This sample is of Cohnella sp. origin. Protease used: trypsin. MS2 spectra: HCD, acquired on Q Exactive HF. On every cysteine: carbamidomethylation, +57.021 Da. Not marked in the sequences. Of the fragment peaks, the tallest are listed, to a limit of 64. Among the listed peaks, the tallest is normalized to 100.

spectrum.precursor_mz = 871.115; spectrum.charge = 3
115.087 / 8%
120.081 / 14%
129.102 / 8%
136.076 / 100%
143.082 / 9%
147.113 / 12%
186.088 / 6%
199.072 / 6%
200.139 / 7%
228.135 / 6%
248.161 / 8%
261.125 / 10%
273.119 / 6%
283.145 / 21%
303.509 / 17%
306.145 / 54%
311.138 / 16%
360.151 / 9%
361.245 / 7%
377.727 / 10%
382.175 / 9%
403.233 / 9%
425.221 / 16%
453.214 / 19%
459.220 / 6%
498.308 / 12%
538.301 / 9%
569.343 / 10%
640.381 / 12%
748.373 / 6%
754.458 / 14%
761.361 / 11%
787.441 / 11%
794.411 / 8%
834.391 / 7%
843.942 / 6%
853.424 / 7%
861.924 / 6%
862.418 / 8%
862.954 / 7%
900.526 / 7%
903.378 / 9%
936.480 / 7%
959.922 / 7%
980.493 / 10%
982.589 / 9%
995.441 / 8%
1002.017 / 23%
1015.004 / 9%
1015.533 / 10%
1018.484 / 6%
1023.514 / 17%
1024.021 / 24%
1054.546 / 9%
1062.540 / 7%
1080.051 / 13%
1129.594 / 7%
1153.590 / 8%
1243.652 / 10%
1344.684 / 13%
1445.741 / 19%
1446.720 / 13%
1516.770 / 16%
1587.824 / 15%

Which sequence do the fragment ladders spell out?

The precursor has m/z 871.115 and charge 3+, which gives a neutral mass of 2610.323 Da.

Beginning at water plus a proton (19.018), read the y ions from the C-terminus:
y1 147.113: +128.095 = K
y2 248.161: +101.048 = T
y3 361.245: +113.084 = L/I
y4 498.308: +137.063 = H
y5 569.343: +71.035 = A
y6 640.381: +71.038 = A
y7 787.441: +147.060 = F
y8 900.526: +113.085 = L/I
y10 1129.594: +229.068 = perhaps D + N (order unknown)
y11 1243.652: +114.058 = N
y12 1344.684: +101.032 = T
y13 1445.741: +101.057 = T
y14 1516.770: +71.029 = A
y15 1587.824: +71.054 = A
Last y ion to MH+: 1023.51 = unidentified residues

b ladder, starting at 1.007 for a proton, read from the N-terminus:
b2 143.082: +142.075 = perhaps A + A
b3 306.145: +163.063 = Y
b4 453.214: +147.069 = F

From b 453.214, y 1587.824 and the neutral mass: 571.30 = unidentified residues

So far the sequence reads {142.075}YF{571.30}AATTN{229.068}LFAAHLTK, with masses in place of the unread parts. Each L may be isoleucine.

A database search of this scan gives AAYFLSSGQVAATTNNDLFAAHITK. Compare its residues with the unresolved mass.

Gap 142.075 -> AA (142.074)
Gap 571.30 -> LSSGQV (571.297)
Gap 229.068 -> ND (229.070)
The whole peptide comes to 2610.308 Da, against 2610.323 measured.

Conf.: very strong
Ions assigned:
136.076,Imm-Y
306.145,b3
1024.021,y20++ 13C
283.145,int. YF-CO
1445.741,y13
453.214,b4
1023.514,y20++
311.138,int. YF
425.221,a4
1516.770,y14
1587.824,y15
120.081,Imm-F
1344.684,y12
1080.051,y21++
147.113,y1
498.308,y4
640.381,y6
787.441,y7
1243.652,y11
569.343,y5
143.082,b2
403.233,int. LFAA
382.175,int. AYF
360.151,int. SSGQ
1015.004,y20-NH3++
1153.590,y22++
129.102,y1-H2O
794.411,y15++
115.087,a2
248.161,y2
200.139,int. QV-CO
900.526,y8
1129.594,y10
361.245,y3
936.480,y18++
273.119,int. SGQ
228.135,int. QV
186.088,int. GQ
843.942,y16++